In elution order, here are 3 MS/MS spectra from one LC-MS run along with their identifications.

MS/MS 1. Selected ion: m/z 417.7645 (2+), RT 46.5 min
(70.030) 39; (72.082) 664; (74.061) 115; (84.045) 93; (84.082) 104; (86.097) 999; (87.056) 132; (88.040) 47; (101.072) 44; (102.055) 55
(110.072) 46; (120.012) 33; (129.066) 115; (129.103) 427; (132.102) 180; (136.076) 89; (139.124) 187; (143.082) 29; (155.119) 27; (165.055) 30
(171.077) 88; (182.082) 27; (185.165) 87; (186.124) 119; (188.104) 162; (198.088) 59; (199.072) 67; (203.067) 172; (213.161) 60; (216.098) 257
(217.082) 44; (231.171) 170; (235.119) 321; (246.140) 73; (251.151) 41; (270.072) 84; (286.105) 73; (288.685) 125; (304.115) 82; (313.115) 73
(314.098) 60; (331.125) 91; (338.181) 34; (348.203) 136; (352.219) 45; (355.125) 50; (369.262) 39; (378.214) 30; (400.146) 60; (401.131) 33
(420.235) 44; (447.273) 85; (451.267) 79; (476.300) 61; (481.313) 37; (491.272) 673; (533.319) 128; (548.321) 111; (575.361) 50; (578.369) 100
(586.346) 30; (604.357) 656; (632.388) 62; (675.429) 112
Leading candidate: AGKPHLVL
Confidence: 90%
Formula: C39H67N11O9; Intensity explained: 57%
Peak labels:
(70.030) 39 <?>; (72.082) 664 <imm. V>; (74.061) 115 <?>; (84.045) 93 <?>; (84.082) 104 <imm. K-17>; (86.097) 999 <imm. L/I>; (87.056) 132 <?>; (88.040) 47 <?>; (101.072) 44 <a2>; (102.055) 55 <?>
(110.072) 46 <imm. H>; (120.012) 33 <?>; (129.066) 115 <b2>; (129.103) 427 <?>; (132.102) 180 <y1>; (136.076) 89 <?>; (139.124) 187 <?>; (143.082) 29 <?>; (155.119) 27 <?>; (165.055) 30 <?>
(171.077) 88 <?>; (182.082) 27 <?>; (185.165) 87 <?>; (186.124) 119 <int(GK)>; (188.104) 162 <?>; (198.088) 59 <?>; (199.072) 67 <?>; (203.067) 172 <?>; (213.161) 60 <y2-18>; (216.098) 257 <?>
(217.082) 44 <?>; (231.171) 170 <y2>; (235.119) 321 <int(PH)>; (246.140) 73 <b5(2+)>; (251.151) 41 <int(HL)>; (270.072) 84 <?>; (286.105) 73 <?>; (288.685) 125 <?>; (304.115) 82 <?>; (313.115) 73 <?>
(314.098) 60 <?>; (331.125) 91 <?>; (338.181) 34 <?>; (348.203) 136 <int(PHL)>; (352.219) 45 <b7(2+)>; (355.125) 50 <?>; (369.262) 39 <?>; (378.214) 30 <?>; (400.146) 60 <?>; (401.131) 33 <?>
(420.235) 44 <int(GKPH)>; (447.273) 85 <int(PHLV)>; (451.267) 79 <?>; (476.300) 61 <int(KPHL)>; (481.313) 37 <y4>; (491.272) 673 <b5>; (533.319) 128 <?>; (548.321) 111 <?>; (575.361) 50 <?>; (578.369) 100 <y5>
(586.346) 30 <b6-18>; (604.357) 656 <b6>; (632.388) 62 <?>; (675.429) 112 <?>

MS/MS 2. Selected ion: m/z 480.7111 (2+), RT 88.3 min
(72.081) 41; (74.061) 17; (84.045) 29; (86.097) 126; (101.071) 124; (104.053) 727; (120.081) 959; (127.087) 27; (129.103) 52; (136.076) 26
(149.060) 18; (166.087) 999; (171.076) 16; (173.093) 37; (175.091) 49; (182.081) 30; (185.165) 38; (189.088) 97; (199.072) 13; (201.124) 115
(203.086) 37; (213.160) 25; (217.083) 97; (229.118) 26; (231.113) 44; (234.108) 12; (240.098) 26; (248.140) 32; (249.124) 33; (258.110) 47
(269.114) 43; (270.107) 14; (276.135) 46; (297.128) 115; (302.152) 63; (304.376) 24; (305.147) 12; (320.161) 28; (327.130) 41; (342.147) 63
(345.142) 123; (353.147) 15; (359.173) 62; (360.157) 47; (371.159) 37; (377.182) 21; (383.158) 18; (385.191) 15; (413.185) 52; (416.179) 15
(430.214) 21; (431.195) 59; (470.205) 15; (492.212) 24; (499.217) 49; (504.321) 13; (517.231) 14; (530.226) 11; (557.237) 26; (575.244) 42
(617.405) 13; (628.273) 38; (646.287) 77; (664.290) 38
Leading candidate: SEQFTAMF
Confidence: 85%
Formula: C43H61N9O14S; Intensity explained: 78%
Peak labels:
(72.081) 41 <?>; (74.061) 17 <imm. T>; (84.045) 29 <imm. E-18>; (86.097) 126 <?>; (101.071) 124 <imm. Q>; (104.053) 727 <imm. M>; (120.081) 959 <imm. F>; (127.087) 27 <?>; (129.103) 52 <?>; (136.076) 26 <?>
(149.060) 18 <?>; (166.087) 999 <y1>; (171.076) 16 <?>; (173.093) 37 <int(TA)>; (175.091) 49 <int(AM-28)>; (182.081) 30 <?>; (185.165) 38 <?>; (189.088) 97 <a2>; (199.072) 13 <b2-18>; (201.124) 115 <?>
(203.086) 37 <int(AM)>; (213.160) 25 <?>; (217.083) 97 <b2>; (229.118) 26 <?>; (231.113) 44 <int(FT-18)>; (234.108) 12 <?>; (240.098) 26 <int(EQ-18)>; (248.140) 32 <int(QF-28)>; (249.124) 33 <int(FT)>; (258.110) 47 <int(EQ)>
(269.114) 43 <?>; (270.107) 14 <?>; (276.135) 46 <int(QF)>; (297.128) 115 <y2>; (302.152) 63 <int(FTA-18)>; (304.376) 24 <?>; (305.147) 12 <?>; (320.161) 28 <int(FTA)>; (327.130) 41 <b3-18>; (342.147) 63 <?>
(345.142) 123 <b3>; (353.147) 15 <?>; (359.173) 62 <int(QFT-18)>; (360.157) 47 <?>; (371.159) 37 <?>; (377.182) 21 <int(QFT)>; (383.158) 18 <?>; (385.191) 15 <?>; (413.185) 52 <?>; (416.179) 15 <?>
(430.214) 21 <?>; (431.195) 59 <?>; (470.205) 15 <?>; (492.212) 24 <b4>; (499.217) 49 <?>; (504.321) 13 <?>; (517.231) 14 <?>; (530.226) 11 <?>; (557.237) 26 <?>; (575.244) 42 <b5-18>
(617.405) 13 <?>; (628.273) 38 <?>; (646.287) 77 <b6-18>; (664.290) 38 <b6>

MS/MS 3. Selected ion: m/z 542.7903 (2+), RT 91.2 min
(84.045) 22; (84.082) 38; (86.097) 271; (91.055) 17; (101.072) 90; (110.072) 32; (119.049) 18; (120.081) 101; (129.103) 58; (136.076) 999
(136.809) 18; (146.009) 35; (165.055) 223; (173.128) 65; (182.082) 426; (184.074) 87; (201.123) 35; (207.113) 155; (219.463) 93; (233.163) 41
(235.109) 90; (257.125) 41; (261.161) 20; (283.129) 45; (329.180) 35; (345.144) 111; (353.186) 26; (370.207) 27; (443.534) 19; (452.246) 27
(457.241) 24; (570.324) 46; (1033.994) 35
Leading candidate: SLQQLVAYY
Confidence: 95%
Formula: C51H77N11O15; Intensity explained: 72%
Peak labels:
(84.045) 22 <imm. Q-17>; (84.082) 38 <?>; (86.097) 271 <imm. L/I>; (91.055) 17 <?>; (101.072) 90 <imm. Q>; (110.072) 32 <?>; (119.049) 18 <?>; (120.081) 101 <?>; (129.103) 58 <?>; (136.076) 999 <imm. Y>
(136.809) 18 <?>; (146.009) 35 <?>; (165.055) 223 <?>; (173.128) 65 <a2>; (182.082) 426 <y1>; (184.074) 87 <?>; (201.123) 35 <b2>; (207.113) 155 <int(AY-28)>; (219.463) 93 <?>; (233.163) 41 <?>
(235.109) 90 <int(AY)>; (257.125) 41 <int(QQ)>; (261.161) 20 <?>; (283.129) 45 <?>; (329.180) 35 <b3>; (345.144) 111 <y2>; (353.186) 26 <?>; (370.207) 27 <int(LQQ)>; (443.534) 19 <?>; (452.246) 27 <?>
(457.241) 24 <b4>; (570.324) 46 <b5>; (1033.994) 35 <?>

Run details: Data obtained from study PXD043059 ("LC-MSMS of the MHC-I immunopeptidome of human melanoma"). Sample from Homo sapiens. The sample: extract: MHC class I immunoprecipitated peptides. The peptides were measured without protease digestion. Data acquired on orbitrap.